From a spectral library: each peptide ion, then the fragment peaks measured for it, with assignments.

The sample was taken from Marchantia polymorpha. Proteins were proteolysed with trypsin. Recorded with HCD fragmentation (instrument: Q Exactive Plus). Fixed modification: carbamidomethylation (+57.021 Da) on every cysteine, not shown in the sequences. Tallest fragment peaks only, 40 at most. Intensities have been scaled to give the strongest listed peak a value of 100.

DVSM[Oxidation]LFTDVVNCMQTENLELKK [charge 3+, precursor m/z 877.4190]
<pre>
104.053 = 10 Imm-M
120.081 = 16 Imm-F
129.102 = 15 y(1)-H2O+
136.075 = 15
147.112 = 8 y(1)+
154.049 = 11
159.091 = 10
175.118 = 8
187.107 = 47 a(2)+
215.102 = 21 b(2)+
217.063 = 8 SM[Oxidation]-H2O internal
235.074 = 26 SM[Oxidation] internal
244.165 = 14
275.207 = 8 y(2)+
284.122 = 9 b(3)-H2O+
302.131 = 8 b(3)+
348.156 = 17 SM[Oxidation]L internal
431.157 = 20 b(4)-H2O+
449.170 = 10 b(4)+
502.271 = 10
615.354 = 15
728.441 = 24
754.361 = 10 y(12)++
803.896 = 12 y(13)++
807.350 = 7
837.491 = 100
910.943 = 10 y(15)++
961.466 = 29 y(16)++
974.541 = 13 y(8)+
1026.484 = 9 y(17)-NH3++
1035.005 = 30 y(17)++
1037.527 = 8
1038.534 = 8
1091.545 = 16 y(18)++
1102.612 = 10 y(9)+
1139.577 = 7
1233.652 = 10 y(10)+
1393.673 = 7 y(11)+
1507.716 = 18 y(12)+
1606.775 = 8 y(13)+
</pre>
Confidence in the match: almost certain, 99%

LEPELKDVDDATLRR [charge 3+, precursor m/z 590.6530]
<pre>
101.071 = 8
102.055 = 7 Imm-E
104.053 = 4
110.071 = 6
120.081 = 23
129.102 = 21
130.086 = 5
136.075 = 9
147.112 = 9
175.119 = 13 y(1)+
183.112 = 8
197.128 = 4
199.107 = 9 EP-CO internal
200.138 = 6
215.139 = 27 a(2)+
227.102 = 14 EP internal
228.134 = 5
239.077 = 4
243.133 = 12 b(2)+
288.201 = 8
308.697 = 12 y(5)++
366.212 = 10 y(6)++
460.241 = 4
473.258 = 9 y(8)++
477.590 = 4 y(12)+++
500.761 = 4
509.941 = 100 y(13)+++
530.772 = 8 y(9)++
546.952 = 11
594.820 = 12 y(10)++
616.387 = 5 y(5)+
643.835 = 4
651.363 = 22 y(11)++
715.880 = 11 y(12)++
725.360 = 5
755.894 = 5 y(13)-NH3++
756.388 = 5
764.407 = 64 y(13)++
797.399 = 4
912.421 = 5
</pre>
Confidence in the match: almost certain, 99%